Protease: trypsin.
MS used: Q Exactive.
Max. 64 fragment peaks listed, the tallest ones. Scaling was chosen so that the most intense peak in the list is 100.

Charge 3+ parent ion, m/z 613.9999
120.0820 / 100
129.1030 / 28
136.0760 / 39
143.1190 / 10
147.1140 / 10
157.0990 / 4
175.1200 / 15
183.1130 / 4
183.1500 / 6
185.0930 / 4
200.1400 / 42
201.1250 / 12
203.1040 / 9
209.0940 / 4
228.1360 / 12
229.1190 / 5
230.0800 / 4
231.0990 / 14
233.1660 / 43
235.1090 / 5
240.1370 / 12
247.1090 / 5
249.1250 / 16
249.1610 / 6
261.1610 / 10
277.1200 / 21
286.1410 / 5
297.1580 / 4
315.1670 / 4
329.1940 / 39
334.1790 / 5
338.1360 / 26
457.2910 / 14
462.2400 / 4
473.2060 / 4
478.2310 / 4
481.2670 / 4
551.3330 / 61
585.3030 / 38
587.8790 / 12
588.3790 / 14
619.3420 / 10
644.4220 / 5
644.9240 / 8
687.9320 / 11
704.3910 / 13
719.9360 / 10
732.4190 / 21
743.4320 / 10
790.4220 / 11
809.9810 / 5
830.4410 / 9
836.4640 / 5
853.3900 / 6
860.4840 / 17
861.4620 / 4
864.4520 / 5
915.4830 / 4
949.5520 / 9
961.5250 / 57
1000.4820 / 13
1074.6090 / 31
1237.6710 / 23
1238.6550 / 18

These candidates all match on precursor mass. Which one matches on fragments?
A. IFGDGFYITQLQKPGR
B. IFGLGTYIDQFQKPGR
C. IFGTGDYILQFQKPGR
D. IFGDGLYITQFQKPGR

The answer is D, IFGDGLYITQFQKPGR. Series b and y, matched ions: 6 for A, 7 for B, 7 for C and 13 for D.

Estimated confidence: 0.99
Fragment matches: 120.0820 [imm F] | 961.5250 [y8] | 233.1660 [a2] | 136.0760 [imm Y] | 329.1940 [y3] | 585.3030 [b6-H2O] | 1074.6090 [y9] | 1237.6710 [y10] | 732.4190 [y6] | 860.4840 [y7] | 175.1200 [y1] | 457.2910 [y4] | 704.3910 [y12²⁺] | 790.4220 [y14²⁺] | 619.3420 [y10²⁺] | 261.1610 [b2] | 286.1410 [int. DGL] | 334.1790 [int. GLY] | 861.4620 [b8-H2O] | 230.0800 [int. GDG] | 481.2670 [y8²⁺]